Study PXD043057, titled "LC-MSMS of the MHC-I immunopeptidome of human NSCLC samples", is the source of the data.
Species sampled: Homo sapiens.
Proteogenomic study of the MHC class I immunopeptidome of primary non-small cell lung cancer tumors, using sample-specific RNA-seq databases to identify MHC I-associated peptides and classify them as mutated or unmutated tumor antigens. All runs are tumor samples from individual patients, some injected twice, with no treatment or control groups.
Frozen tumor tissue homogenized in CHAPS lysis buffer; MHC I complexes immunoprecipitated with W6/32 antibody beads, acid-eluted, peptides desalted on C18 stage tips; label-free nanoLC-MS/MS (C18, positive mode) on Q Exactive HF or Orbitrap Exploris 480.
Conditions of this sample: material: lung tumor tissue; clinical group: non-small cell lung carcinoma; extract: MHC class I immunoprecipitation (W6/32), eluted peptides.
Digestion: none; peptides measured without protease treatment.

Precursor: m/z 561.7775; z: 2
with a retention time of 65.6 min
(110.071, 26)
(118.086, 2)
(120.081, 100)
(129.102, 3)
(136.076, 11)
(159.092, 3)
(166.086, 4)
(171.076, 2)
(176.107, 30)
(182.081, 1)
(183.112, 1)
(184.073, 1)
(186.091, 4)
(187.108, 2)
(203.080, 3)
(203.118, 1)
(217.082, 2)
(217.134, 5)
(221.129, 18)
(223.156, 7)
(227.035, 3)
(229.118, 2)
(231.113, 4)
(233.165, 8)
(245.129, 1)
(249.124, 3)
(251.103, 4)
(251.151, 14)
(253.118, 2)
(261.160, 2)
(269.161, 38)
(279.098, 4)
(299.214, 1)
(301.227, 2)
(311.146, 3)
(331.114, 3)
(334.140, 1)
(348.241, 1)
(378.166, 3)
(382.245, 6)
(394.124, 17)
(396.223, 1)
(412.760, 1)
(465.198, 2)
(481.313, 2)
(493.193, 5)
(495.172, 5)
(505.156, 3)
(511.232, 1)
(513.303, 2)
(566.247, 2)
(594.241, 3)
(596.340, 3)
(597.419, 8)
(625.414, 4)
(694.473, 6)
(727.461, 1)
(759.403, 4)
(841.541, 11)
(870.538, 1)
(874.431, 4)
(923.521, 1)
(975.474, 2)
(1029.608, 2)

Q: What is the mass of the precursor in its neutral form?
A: Computed: 1121.540 Da. Method: (m/z − 1.00728) × 2.

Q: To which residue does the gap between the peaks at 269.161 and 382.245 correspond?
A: The interval measures 113.084 and matches leucine or isoleucine (L/I), residue mass 113.084.

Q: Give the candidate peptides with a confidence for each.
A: FTDYDVIHL (0.99)

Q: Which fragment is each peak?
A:
- Imm-H, 110.071
- Imm-F, 120.081
- Imm-Y, 136.076
- int. TD, 217.082
- a2+, 221.129
- b2-H2O+, 231.113
- b2+, 249.124
- int. DY-CO, 251.103
- y2-H2O+, 251.151
- y2+, 269.161
- int. DY, 279.098
- int. YDV, 378.166
- y3+, 382.245
- int. DYD, 394.124
- y4+, 481.313
- int. DYDV, 493.193
- int. TDYD, 495.172
- y5+, 596.340
- y6+, 759.403
- y7+, 874.431
- y8+, 975.474

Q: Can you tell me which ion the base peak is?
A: The ion Imm-F gives the peak at m/z 120.081; it corresponds to the immonium ion of phenylalanine.

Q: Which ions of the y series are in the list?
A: y2, y3, y4, y5, y6, y7 and y8.

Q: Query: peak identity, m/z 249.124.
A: m/z 249.124 corresponds to b2+, i.e. the first 2 residues (FT), charge 1+.